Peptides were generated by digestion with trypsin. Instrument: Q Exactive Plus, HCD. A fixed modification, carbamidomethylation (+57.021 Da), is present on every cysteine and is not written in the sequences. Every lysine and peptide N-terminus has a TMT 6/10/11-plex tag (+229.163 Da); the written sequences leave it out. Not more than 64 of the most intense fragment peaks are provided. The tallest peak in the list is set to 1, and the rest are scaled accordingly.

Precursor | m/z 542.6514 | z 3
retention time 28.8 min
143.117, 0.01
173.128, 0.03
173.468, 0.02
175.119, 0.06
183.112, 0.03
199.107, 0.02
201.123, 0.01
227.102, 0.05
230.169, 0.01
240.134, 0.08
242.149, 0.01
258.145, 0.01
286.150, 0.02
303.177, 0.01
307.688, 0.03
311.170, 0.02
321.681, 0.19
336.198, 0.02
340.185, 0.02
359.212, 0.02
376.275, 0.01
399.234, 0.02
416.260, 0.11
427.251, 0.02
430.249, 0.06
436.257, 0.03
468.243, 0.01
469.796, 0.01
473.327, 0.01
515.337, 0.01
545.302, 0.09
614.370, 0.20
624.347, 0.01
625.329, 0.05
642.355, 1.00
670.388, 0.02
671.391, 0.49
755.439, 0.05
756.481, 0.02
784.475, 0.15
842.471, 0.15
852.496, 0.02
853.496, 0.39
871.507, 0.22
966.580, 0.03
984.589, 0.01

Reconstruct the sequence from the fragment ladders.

The neutral mass is 1624.932 Da for the 3+ precursor at m/z 542.6514.

y ladder (C-terminus first), start = water + proton (19.018):
y1 175.119: +156.101 = R
y2 303.177: +128.058 = Q
y3 416.260: +113.083 = L/I
y4 545.302: +129.042 = E
y5 642.355: +97.053 = P
y6 755.439: +113.084 = L/I
y7 842.471: +87.032 = S
Interval from the last y ion to the full peptide (MH+): 783.47 = residues left unassigned

b ladder, read from the N-terminal end, beginning with a proton (1.007):
b1 359.212: +358.205 = E with the terminal +229.16
b2 430.249: +71.037 = A
b4 614.370: +184.121 = a mass that would fit A + L/I
b5 671.391: +57.021 = G
b6 784.475: +113.084 = L/I
b7 871.507: +87.032 = S
b8 984.589: +113.082 = L/I

The steps fix EA[184.121]GLSLPELQR, where a mass stands for residues that they leave open. L is written for L/I.

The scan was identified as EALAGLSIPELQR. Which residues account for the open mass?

184.121 Da is LA, whose residues add up to 184.121.
Calculated mass 1624.935 Da; observed 1624.932 Da.

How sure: very high, 99%
Ion assignments:
173.128  int(LS-CO)
175.119  y1
183.112  int(LS-H2O)
199.107  int(PE-CO)
201.123  int(LS)
227.102  int(PE)
230.169  whole tag
240.134  int(GLS-H2O)
242.149  int(LQ)
258.145  int(GLS)
286.150  y2-NH3
303.177  y2
321.681  y5++
340.185  int(IPE)
359.212  b1
399.234  y3-NH3
416.260  y3
430.249  b2
468.243  int(PELQ)
515.337  a3
545.302  y4
614.370  b4
624.347  y5-H2O
625.329  y5-NH3
642.355  y5
671.391  b5
755.439  y6
756.481  a6
784.475  b6
842.471  y7
853.496  b7-H2O
871.507  b7
966.580  b8-H2O
984.589  b8